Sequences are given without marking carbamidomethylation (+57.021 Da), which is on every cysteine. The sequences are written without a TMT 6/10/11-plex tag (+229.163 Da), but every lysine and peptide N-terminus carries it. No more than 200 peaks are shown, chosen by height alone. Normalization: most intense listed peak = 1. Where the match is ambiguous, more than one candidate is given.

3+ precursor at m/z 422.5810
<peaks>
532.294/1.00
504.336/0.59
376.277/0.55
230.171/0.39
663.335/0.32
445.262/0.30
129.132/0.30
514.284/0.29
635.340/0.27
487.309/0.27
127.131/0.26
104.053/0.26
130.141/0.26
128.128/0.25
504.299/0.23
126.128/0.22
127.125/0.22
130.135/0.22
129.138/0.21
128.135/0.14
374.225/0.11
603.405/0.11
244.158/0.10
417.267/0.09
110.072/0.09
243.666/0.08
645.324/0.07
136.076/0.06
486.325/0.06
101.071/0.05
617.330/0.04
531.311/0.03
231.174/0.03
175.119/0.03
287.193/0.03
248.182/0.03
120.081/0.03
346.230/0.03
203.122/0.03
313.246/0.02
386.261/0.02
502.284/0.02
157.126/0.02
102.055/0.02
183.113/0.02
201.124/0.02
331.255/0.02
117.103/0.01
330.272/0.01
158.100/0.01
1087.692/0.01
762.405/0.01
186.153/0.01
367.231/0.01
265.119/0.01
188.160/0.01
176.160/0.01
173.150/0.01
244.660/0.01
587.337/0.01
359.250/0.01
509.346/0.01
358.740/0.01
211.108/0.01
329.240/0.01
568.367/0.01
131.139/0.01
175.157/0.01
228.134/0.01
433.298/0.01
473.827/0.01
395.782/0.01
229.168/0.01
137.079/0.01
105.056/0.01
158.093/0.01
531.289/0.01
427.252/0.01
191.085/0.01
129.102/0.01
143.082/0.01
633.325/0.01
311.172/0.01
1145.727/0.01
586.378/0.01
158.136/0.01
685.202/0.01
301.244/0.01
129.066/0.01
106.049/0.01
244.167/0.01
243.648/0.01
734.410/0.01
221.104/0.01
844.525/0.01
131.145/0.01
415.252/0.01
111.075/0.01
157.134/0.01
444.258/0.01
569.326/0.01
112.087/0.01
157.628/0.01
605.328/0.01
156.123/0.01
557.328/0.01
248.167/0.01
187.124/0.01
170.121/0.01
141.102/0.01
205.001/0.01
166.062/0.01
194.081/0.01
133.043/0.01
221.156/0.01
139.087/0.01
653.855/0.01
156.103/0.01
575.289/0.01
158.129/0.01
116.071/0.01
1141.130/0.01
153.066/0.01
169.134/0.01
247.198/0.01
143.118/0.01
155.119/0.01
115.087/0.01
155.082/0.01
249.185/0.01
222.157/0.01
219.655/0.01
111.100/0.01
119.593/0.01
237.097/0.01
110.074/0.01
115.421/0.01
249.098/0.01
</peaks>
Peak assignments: 376.277 is y1 +K; 504.336 is y2 +Q; 603.405 is y3 +V; 287.193 is b1 +G; 374.225 is b2 +S; 445.262 is b3 +A; 532.294 is b4 +S; 663.335 is b5 +M; 762.405 is b6 +V; 359.250 is y1-NH3; 486.325 is y2-H2O; 487.309 is y2-NH3; 244.158 is y2-NH3++; 586.378 is y3-NH3; 427.252 is b3-H2O; 514.284 is b4-H2O; 645.324 is b5-H2O; 346.230 is a2; 417.267 is a3; 504.299 is a4; 635.340 is a5; 734.410 is a6; 228.134 is internal VQ; 101.071 is immonium Q; 104.053 is immonium M; 230.171 is whole tag; 126.128 is reporter ion; 127.125 is reporter ion; 127.131 is reporter ion; 128.128 is reporter ion; 128.135 is reporter ion; 129.132 is reporter ion; 129.138 is reporter ion; 130.135 is reporter ion; 130.141 is reporter ion; 131.139 is reporter ion; 131.145 is reporter ion; 105.056 is immonium M isotope; 231.174 is whole tag isotope; 244.660 is y2-NH3++ isotope
Proposed peptide: GSASMVQK
Reliability: 99%
Formula: C48[13C]8H98N12[15N]2O16S
Theoretical neutral mass: 1264.7215 Da
Precursor error: -0.3 ppm
Explained intensity: 87%
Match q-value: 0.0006
From protein: CXXC motif containing zinc binding protein (CZIB, Q9NWV4)
Position in protein: 59-66
Protein's organism: Homo sapiens
Observed mass: 1264.721 Da
Order not fixed by the main ion series: none

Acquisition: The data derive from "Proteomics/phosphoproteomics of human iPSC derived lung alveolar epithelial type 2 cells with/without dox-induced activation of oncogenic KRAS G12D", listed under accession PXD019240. The sample material stems from Homo sapiens. Conditions of this sample: strain: iPSC line with NKX2-1 GFP and SFTPC tdTomato reporters; material: iPSC-derived alveolar epithelial type 2 cells; genotype: doxycycline-inducible KRAS G12D in AAVS1; extract: whole proteome; tmt mix: doxycycline vs vehicle. The proteins were cleaved with trypsin. What were the spectra measured on? Q Exactive HF-X. The software merged each recognised isotope cluster into one peak at charge 1.